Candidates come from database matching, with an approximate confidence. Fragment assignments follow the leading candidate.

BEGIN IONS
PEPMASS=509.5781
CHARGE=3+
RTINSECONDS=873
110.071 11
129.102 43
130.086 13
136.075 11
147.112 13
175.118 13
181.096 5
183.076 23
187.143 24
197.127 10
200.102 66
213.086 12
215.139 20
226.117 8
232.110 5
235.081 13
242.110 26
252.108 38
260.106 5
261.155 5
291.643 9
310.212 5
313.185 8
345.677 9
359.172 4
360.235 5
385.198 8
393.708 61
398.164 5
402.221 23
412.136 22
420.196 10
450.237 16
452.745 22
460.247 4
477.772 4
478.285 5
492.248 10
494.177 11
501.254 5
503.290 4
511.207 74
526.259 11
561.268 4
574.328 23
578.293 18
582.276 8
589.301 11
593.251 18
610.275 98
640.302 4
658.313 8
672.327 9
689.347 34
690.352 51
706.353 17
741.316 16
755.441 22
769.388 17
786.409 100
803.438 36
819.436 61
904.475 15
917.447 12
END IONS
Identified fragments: y1+ (147.11) | y2+ (261.16) | y4+ (503.29) | y5+ (574.33) | y7+ (786.41) | y7++ (393.71) | y8+ (917.45) | b2+ (252.11) | b3+ (412.14) | b4+ (511.21) | b5+ (610.28) | b6+ (741.32) | y1-H2O+ (129.10) | y1-NH3+ (130.09) | y6-NH3+ (672.33) | y7-NH3+ (769.39) | y7-NH3++ (385.20) | b2-NH3+ (235.08) | b4-NH3+ (494.18) | b5-NH3+ (593.25) | a5+ (582.28) | int. PD (213.09) | int. C(cam)V-CO (232.11) | int. C(cam)V (260.11) | int. C(cam)VV (359.17) | int. PDAN (398.16) | int. PDANK (526.26) | int. PDANKN (640.30) | imm H (110.07)
Call: NHC(cam)VVMPDANKNK
Probability: 0.99
Chemical formula: C62H103N21O20S2; Monoisotopic mass: 1525.7130 Da; Error: -0.3 ppm; Cleavages seen: 9 of 12; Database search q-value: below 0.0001; Neutral mass: 1525.712 Da; Order not fixed by the main ion series: N1-H2, P7-D8, N10-K11
Looks chimeric with: AQLQQGM(ox)VK/2 at m/z 509.77, with b2+ (200.10) | b3+ (313.19) | y4+ (450.24) | y5+ (578.29) | y6+ (706.35) | y7+ (819.44)

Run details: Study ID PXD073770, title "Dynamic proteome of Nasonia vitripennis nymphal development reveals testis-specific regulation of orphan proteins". Species: Nasonia vitripennis. Digestion protease: trypsin. The mass spectrometer was Q Exactive HF.